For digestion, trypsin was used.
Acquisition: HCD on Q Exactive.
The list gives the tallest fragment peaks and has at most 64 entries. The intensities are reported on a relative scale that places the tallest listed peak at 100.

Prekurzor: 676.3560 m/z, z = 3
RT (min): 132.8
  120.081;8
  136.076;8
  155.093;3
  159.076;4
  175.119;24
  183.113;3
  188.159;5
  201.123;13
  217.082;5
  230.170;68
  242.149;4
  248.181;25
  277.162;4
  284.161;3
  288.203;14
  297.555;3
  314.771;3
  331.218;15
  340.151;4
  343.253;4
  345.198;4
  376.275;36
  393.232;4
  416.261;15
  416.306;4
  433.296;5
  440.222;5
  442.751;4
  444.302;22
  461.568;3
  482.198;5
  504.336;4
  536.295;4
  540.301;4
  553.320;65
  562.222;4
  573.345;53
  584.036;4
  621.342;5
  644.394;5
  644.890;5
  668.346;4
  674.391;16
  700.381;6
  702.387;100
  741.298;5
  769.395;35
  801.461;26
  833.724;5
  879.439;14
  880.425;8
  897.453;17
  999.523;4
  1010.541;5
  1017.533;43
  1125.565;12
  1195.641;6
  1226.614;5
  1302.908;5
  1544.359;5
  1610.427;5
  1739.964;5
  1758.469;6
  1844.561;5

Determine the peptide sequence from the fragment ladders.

The precursor sits at m/z 676.3560 with charge 3+, so the neutral mass is 2026.046 Da.

y series, read from the C-terminus, starting from water plus a proton (19.018):
y1 175.119: +156.101 = R
y2 288.203: +113.084 = L/I
y3 416.261: +128.058 = Q
y4 553.320: +137.059 = H
y5 668.346: +115.026 = D
y6 769.395: +101.049 = T
y7 897.453: +128.058 = Q
y8 1010.541: +113.088 = L/I
y9 1125.565: +115.024 = D
y10 1226.614: +101.049 = T
Taking the last y ion from MH+ leaves 800.44 = an unassigned stretch

For the b series, read from the N-terminus and start from a proton (1.007):
b1 331.218: +330.211 = T with the terminal +229.16
b2 444.302: +113.084 = L/I
b3 573.345: +129.043 = E
b4 702.387: +129.042 = E
b5 801.461: +99.074 = V
b7 1017.533: +216.072 = maybe D + T, or E + S; order not shown

The peptide comes out as [TMT6plex]-TIEEVTDLQTDHQLR, calculated mass 2026.053 Da. The mass differences alone cannot distinguish L from I.

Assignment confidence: 0.99
Labelled peaks: 175.119 [y1] | 183.113 [int. VT-H2O] | 201.123 [int. VT] | 217.082 [int. TD] | 230.170 [tag ion] | 242.149 [int. LQ] | 277.162 [y4^2+] | 288.203 [y2] | 331.218 [b1] | 416.261 [y3] | 416.306 [a2] | 440.222 [y7-H2O^2+] | 444.302 [b2] | 482.198 [int. QTDH] | 536.295 [y4-NH3] | 553.320 [y4] | 573.345 [b3] | 668.346 [y5] | 674.391 [a4] | 702.387 [b4] | 769.395 [y6] | 801.461 [b5] | 879.439 [y7-H2O] | 880.425 [y7-NH3] | 897.453 [y7] | 999.523 [b7-H2O] | 1010.541 [y8] | 1017.533 [b7] | 1125.565 [y9] | 1226.614 [y10]